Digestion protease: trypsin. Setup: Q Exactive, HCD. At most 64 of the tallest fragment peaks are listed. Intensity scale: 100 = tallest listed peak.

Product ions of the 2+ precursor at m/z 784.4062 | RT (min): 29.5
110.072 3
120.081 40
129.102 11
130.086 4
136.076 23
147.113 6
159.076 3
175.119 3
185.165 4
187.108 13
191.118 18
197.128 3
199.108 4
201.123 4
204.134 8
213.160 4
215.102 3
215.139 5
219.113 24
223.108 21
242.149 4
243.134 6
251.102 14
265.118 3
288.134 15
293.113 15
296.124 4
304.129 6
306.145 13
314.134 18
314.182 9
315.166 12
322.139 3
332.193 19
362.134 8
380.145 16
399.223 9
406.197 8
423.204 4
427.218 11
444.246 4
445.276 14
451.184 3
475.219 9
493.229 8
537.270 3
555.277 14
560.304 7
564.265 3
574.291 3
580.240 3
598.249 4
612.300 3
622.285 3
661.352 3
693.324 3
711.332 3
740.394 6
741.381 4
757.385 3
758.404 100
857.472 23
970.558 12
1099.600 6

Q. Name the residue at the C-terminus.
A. That is lysine (K).

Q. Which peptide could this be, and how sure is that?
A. FASYELVPTDIQGK
Estimated probability: 0.99

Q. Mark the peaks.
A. y1 at 147.11, y2 at 204.13, y3 at 332.19, y4 at 445.28, y5 at 560.30, y6 at 661.35, y7 at 758.40, y8 at 857.47, y9 at 970.56, y10 at 1099.60, b2 at 219.11, b3 at 306.15, b5 at 598.25, b6 at 711.33, y1-H2O at 129.10, y1-NH3 at 130.09, y2-NH3 at 187.11, y3-H2O at 314.18, y3-NH3 at 315.17, y7-H2O at 740.39, y7-NH3 at 741.38, b3-H2O at 288.13, b5-H2O at 580.24, b6-H2O at 693.32, a2 at 191.12, AS internal at 159.08, LV-CO internal at 185.17, VP internal at 197.13, PT internal at 199.11, LV internal at 213.16, EL-CO internal at 215.14, SY-CO internal at 223.11, IQ internal at 242.15, EL internal at 243.13, SY internal at 251.10, YE-CO internal at 265.12, YE internal at 293.11, PTD-H2O internal at 296.12, ASY-H2O internal at 304.13, PTD internal at 314.13, ASY internal at 322.14, SYE-H2O internal at 362.13, SYE internal at 380.15, YEL internal at 406.20, PTDI internal at 427.22, ASYE internal at 451.18, SYEL internal at 493.23, PTDIQ internal at 555.28, PTDIQG internal at 612.30, Imm-F at 120.08, Imm-Y at 136.08